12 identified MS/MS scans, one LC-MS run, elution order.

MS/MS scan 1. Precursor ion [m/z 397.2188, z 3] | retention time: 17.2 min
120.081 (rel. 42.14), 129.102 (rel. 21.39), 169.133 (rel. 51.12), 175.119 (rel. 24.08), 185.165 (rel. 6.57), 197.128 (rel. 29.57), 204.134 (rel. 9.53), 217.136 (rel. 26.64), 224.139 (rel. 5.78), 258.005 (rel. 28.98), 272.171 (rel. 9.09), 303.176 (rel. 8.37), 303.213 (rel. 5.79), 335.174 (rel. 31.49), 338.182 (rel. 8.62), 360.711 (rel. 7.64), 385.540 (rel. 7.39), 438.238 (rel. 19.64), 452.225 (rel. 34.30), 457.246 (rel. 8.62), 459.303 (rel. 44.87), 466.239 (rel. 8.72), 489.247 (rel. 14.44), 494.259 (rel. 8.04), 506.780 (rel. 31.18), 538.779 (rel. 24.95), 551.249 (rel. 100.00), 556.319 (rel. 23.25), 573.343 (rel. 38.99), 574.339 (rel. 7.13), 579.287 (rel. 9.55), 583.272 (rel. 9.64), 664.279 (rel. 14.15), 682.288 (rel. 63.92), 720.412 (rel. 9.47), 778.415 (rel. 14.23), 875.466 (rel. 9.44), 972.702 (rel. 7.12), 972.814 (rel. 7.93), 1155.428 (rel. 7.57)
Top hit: QLNNFNGVKR, near certain, 99%
Calculated mass: 1188.6364 Da
Peak assignments:
120.081	immonium F
175.119	y1
224.139	b2-H2O
303.213	y2
338.182	b3-H2O
360.711	y6++
452.225	b4-H2O
459.303	y4
466.239	y8-NH3++
489.247	int(LNNF)
556.319	y5-NH3
573.343	y5
720.412	y6

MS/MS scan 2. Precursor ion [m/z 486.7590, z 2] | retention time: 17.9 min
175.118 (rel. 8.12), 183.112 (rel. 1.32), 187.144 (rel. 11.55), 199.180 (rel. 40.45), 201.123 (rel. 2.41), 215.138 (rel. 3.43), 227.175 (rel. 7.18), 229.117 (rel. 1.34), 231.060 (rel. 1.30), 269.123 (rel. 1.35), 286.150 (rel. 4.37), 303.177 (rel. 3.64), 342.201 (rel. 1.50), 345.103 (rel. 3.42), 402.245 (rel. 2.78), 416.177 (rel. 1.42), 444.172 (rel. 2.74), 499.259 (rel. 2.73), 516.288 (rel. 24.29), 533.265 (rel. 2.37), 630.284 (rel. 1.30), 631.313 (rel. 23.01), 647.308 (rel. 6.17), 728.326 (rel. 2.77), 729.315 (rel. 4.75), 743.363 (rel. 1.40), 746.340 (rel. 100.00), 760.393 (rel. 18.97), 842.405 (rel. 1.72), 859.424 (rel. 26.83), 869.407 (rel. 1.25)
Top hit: LLDDNVQR, near certain, 99%
Calculated mass: 971.5036 Da
Peak assignments:
175.118	y1
199.180	a2
201.123	int(LD-CO)
227.175	b2
229.117	int(LD)
231.060	int(DD)
286.150	y2-NH3
303.177	y2
342.201	b3
345.103	int(DDN)
402.245	y3
444.172	int(DDNV)
499.259	y4-NH3
516.288	y4
631.313	y5
728.326	y6-H2O
729.315	y6-NH3
746.340	y6
842.405	y7-NH3
859.424	y7

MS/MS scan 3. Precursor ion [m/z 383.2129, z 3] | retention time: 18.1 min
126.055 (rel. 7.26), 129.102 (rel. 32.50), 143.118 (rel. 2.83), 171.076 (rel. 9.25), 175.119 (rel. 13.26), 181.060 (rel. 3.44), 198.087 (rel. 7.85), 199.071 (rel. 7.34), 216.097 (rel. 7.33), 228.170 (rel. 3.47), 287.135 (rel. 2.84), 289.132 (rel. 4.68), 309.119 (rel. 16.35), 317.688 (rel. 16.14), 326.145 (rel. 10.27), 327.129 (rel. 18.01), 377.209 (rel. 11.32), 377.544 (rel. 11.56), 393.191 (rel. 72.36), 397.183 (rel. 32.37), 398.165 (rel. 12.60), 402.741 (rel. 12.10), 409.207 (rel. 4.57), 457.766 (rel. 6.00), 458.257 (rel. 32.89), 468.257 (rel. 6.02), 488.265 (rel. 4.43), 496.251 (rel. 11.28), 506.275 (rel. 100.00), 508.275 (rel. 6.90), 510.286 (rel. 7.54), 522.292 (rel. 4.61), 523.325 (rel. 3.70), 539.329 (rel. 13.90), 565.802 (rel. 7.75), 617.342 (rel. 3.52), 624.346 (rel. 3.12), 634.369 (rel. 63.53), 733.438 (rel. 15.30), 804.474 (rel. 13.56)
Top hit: QSQAVKLSMR, near certain, 99%
Calculated mass: 1146.6179 Da | Source protein: Clathrin heavy chain (SS50377_14164, V6LQ88)
Peak assignments:
175.119	y1
198.087	b2-H2O
199.071	b2-NH3
216.097	b2
228.170	int(VK)
287.135	int(SQA)
289.132	y2-NH3
317.688	y5++
326.145	b3-H2O
327.129	b3-NH3
377.209	p-H2O+++
377.544	p-H2O+++ 13C
393.191	y3
397.183	b4-H2O
398.165	b4-NH3
402.741	y7++
457.766	y8-H2O++
458.257	y8-NH3++
488.265	y4-H2O
496.251	b5-H2O
506.275	y4
510.286	y9++
617.342	y5-NH3
624.346	b6-H2O
634.369	y5
733.438	y6
804.474	y7

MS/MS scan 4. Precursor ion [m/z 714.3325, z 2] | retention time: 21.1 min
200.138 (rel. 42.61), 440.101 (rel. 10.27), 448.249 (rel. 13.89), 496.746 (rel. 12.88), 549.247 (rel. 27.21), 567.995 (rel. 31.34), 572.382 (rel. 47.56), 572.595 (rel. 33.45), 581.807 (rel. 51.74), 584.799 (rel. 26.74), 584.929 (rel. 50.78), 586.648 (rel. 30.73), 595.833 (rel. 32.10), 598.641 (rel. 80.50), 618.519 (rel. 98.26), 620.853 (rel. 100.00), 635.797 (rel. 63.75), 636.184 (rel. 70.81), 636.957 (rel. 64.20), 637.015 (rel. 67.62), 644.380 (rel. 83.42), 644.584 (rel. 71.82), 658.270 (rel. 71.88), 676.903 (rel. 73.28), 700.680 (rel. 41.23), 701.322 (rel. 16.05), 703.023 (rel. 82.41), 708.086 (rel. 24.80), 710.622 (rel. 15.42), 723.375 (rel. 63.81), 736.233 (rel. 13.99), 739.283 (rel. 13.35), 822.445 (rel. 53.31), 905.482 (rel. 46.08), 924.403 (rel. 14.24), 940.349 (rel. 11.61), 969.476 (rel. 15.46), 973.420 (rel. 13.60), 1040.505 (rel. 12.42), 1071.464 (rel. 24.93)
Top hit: TGNDAM[Oxidation]VFQSVSR, very likely, 90%
Calculated mass: 1426.6511 Da | Source protein: T-complex protein 1 subunit gamma (SS50377_18870, V6LBA5)
Peak assignments:
448.249	y4
723.375	y6
822.445	y7
905.482	y8-CH4SO
969.476	y8
1040.505	y9

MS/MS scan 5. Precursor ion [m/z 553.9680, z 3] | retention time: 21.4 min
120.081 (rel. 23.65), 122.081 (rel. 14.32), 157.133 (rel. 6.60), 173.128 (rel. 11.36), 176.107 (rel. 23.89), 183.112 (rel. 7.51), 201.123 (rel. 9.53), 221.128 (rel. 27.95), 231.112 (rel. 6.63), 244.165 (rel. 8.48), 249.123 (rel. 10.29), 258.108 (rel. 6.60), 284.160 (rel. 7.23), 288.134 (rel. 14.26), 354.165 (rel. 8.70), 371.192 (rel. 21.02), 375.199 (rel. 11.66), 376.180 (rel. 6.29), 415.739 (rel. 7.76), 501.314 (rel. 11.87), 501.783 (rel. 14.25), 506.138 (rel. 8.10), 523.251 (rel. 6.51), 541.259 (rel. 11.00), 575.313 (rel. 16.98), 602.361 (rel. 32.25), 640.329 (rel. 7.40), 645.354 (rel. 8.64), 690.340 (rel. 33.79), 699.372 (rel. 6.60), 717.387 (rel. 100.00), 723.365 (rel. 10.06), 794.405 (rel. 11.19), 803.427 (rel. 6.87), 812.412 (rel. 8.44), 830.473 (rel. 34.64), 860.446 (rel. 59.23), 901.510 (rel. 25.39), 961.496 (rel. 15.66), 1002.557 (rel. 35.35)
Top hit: QELSTVTAIDTTRPK, near certain, 99%
Calculated mass: 1658.8839 Da | Source protein: Dynein heavy chain (SS50377_11139, V6M597)
Peak assignments:
173.128	int(LS-CO)
183.112	int(LS-H2O)
201.123	int(LS)
244.165	y2
258.108	b2
354.165	b3-NH3
371.192	b3
415.739	y7++
501.314	y4
501.783	y9++
541.259	b5-H2O
602.361	y5
640.329	b6-H2O
645.354	y12++
699.372	y6-H2O
717.387	y6
812.412	b8-H2O
830.473	y7
901.510	y8
1002.557	y9

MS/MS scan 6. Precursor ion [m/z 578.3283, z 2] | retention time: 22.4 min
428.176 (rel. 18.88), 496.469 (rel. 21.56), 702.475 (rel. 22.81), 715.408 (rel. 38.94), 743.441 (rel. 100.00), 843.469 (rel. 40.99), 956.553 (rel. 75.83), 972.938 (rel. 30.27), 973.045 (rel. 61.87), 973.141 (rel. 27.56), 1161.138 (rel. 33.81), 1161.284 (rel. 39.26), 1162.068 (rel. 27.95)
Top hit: AQLQDAIIQR, very likely, 90%
Calculated mass: 1154.6408 Da
Peak assignments:
715.408	y6
843.469	y7
956.553	y8

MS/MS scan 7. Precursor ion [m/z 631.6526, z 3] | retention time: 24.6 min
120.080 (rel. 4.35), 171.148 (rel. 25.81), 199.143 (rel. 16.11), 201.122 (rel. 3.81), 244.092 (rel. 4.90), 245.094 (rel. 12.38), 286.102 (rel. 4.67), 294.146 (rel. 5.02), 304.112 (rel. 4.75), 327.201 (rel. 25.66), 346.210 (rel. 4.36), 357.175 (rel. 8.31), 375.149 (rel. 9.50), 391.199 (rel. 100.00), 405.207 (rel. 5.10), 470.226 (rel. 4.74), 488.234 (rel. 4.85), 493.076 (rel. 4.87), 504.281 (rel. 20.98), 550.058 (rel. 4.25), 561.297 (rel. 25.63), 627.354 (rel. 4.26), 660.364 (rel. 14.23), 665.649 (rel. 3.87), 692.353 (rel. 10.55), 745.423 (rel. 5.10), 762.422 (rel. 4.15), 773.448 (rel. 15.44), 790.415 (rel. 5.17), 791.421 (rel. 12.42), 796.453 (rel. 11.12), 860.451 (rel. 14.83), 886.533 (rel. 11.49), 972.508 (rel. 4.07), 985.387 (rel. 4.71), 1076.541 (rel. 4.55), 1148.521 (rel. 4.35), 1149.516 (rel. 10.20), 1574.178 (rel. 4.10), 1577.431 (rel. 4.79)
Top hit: VVFTQDQSQDLQIPM[Oxidation]K, very likely, 90%
Calculated mass: 1891.9350 Da | Source protein: Clathrin heavy chain (SS50377_14164, V6LQ88)
Peak assignments:
120.080	immonium F
171.148	a2
199.143	b2
244.092	int(QD)
245.094	int(PM[Oxidation])
294.146	y2
327.201	y3-CH4SO
346.210	b3
357.175	int(QDL)
391.199	y3
504.281	y4
745.423	y6
796.453	y7-CH4SO
860.451	y7
1148.521	b10
Likely co-fragmented peptide: TSDALLVGVGGSGK, charge 2, m/z 630.84; its peaks: b3 304.112, b4 375.149, y5 405.207, b5 488.234, y7 561.297, y8 660.364, y9 773.448, y10 886.533

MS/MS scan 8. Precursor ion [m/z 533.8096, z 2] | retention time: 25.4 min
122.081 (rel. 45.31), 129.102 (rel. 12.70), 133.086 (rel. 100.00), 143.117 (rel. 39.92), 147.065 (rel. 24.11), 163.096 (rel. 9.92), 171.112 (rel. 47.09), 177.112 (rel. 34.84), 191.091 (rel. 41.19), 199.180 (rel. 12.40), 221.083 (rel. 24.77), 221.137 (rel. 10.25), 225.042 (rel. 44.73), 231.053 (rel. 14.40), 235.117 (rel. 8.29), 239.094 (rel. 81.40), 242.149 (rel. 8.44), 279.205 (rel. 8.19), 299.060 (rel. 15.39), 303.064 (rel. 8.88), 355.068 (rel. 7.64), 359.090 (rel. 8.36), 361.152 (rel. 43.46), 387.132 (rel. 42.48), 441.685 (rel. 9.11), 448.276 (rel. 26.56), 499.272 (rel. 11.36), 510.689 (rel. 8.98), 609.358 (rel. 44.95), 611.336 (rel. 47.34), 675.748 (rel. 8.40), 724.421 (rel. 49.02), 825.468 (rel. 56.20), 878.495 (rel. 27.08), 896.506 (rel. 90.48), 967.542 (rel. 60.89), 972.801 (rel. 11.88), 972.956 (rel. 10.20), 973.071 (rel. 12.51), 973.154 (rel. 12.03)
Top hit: VAATLYSTLK, near certain, 99%
Calculated mass: 1065.6070 Da | Source protein: Clathrin heavy chain (SS50377_14164, V6LQ88)
Peak assignments:
129.102	y1-H2O
143.117	a2
171.112	b2
242.149	b3
448.276	y4
611.336	y5
724.421	y6
825.468	y7
878.495	y8-H2O
896.506	y8
967.542	y9

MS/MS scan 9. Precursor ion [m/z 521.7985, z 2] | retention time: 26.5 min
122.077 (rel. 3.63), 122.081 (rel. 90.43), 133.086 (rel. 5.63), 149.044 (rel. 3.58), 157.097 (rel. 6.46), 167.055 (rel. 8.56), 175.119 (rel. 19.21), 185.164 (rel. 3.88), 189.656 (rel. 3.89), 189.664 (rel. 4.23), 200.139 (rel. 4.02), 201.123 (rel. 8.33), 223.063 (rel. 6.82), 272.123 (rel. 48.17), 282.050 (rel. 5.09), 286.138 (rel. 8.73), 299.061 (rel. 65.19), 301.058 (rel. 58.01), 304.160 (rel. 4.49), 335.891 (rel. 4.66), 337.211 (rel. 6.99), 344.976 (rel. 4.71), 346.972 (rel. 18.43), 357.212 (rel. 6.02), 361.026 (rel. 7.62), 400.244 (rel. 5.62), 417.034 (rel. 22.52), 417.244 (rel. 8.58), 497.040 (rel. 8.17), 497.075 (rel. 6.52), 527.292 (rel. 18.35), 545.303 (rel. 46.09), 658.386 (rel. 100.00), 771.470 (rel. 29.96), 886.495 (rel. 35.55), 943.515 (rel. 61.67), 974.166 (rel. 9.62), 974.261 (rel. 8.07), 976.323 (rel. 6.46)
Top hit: VGDILQLER, near certain, 99%
Calculated mass: 1041.5819 Da | Source protein: glutamate--tRNA ligase (SS50377_11077, V6LYG6)
Peak assignments:
157.097	b2
175.119	y1
272.123	b3
286.138	int(GDI)
304.160	y2
417.244	y3
527.292	y4-H2O
545.303	y4
658.386	y5
771.470	y6
886.495	y7
943.515	y8

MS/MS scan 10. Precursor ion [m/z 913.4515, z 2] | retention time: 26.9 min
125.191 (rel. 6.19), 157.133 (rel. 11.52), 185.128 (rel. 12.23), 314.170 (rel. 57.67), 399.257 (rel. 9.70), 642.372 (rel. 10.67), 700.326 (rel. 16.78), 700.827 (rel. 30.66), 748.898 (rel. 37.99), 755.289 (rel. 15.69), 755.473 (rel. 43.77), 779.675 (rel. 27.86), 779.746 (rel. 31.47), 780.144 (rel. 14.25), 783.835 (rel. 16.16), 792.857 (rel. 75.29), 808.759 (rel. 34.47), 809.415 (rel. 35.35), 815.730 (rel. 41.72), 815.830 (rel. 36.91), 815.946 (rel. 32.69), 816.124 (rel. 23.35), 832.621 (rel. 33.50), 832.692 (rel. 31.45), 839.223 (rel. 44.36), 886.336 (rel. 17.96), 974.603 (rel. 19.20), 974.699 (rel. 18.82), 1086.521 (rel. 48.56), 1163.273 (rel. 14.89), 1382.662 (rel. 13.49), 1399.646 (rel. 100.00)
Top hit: LAELPSEGGYPSYLSSR, very likely, 90%
Calculated mass: 1824.8894 Da | Source protein: H(+)-transporting two-sector ATPase (SS50377_11106, V6LVP9)
Peak assignments:
157.133	a2
185.128	b2
314.170	b3
700.326	y13++
809.415	y7
1086.521	y10
1399.646	y13

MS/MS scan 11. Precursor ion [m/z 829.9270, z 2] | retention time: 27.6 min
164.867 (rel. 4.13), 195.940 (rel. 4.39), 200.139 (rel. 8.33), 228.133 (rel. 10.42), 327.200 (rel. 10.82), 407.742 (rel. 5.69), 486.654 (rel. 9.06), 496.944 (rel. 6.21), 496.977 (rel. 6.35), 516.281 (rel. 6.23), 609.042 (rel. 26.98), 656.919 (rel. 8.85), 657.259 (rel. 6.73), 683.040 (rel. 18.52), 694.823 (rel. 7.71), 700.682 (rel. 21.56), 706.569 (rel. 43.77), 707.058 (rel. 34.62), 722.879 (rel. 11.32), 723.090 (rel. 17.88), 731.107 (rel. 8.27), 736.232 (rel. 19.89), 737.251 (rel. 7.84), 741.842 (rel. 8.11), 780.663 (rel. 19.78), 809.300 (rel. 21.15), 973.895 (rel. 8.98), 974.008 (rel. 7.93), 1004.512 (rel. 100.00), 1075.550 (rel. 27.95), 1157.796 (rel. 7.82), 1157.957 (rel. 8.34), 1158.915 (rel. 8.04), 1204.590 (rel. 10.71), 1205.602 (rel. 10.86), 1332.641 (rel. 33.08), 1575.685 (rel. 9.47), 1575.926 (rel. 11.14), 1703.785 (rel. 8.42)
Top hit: NLVQEAPFGATQLDR, very likely, 90%
Calculated mass: 1657.8424 Da | Source protein: Flagella associated protein (SS50377_18902, V6LAX1)
Peak assignments:
200.139	a2
228.133	b2
327.200	b3
1004.512	y9
1075.550	y10
1204.590	y11
1205.602	y11 13C
1332.641	y12

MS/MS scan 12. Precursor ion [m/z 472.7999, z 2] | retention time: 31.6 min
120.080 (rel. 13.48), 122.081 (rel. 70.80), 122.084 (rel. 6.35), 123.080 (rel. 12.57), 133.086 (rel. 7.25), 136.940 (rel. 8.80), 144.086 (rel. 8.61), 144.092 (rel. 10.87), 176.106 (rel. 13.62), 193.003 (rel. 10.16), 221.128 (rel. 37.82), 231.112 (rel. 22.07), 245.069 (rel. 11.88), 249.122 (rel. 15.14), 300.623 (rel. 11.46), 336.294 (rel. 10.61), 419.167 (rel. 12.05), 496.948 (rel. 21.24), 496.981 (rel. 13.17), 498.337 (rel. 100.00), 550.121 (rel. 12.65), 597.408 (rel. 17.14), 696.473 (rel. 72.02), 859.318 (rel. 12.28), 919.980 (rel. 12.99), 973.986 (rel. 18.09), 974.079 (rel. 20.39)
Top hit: FTVVPILR, very likely, 90%
Calculated mass: 943.5855 Da | Source protein: uracil phosphoribosyltransferase (SS50377_11036, V6LVY1)
Peak assignments:
120.080	immonium F
221.128	a2
231.112	b2-H2O
249.122	b2
498.337	y4
597.408	y5
696.473	y6

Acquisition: The biological material was derived from Spironucleus salmonicida. Digest: trypsin. Mass spectrometer used: Orbitrap Fusion Lumos.